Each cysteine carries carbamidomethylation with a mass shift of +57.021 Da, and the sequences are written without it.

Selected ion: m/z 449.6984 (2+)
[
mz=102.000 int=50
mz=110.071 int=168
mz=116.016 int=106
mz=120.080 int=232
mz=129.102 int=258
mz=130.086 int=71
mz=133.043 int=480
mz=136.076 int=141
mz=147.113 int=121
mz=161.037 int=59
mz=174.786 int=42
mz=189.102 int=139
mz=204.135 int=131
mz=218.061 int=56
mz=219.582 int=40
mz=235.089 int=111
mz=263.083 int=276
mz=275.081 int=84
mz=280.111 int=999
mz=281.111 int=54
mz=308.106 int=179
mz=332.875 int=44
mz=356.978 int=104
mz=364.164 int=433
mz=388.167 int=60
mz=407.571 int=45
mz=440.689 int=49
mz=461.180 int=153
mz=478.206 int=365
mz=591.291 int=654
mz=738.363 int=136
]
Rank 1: CFLNCGK (confidence 98%)
Mods: only the fixed ones
Molecular formula: C37H59N11O11S2
Theoretical neutral mass: 897.3837 Da
Precursor error: -1.6 ppm
Intensity explained: 75%
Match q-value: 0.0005
Ion assignments:
120.080 → imm. F
129.102 → y1-H2O
130.086 → y1-NH3
133.043 → a1
147.113 → y1
204.135 → y2
218.061 → CG internal
275.081 → NC internal
280.111 → a2
308.106 → b2
364.164 → y3
440.689 → prec-H2O++
461.180 → y4-NH3
478.206 → y4
591.291 → y5
738.363 → y6

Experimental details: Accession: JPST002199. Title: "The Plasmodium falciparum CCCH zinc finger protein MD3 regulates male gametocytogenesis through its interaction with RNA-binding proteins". Sample conditions: organism: Plasmodium falciparum. Cleavage enzyme: trypsin. Fragment ions were generated by HCD.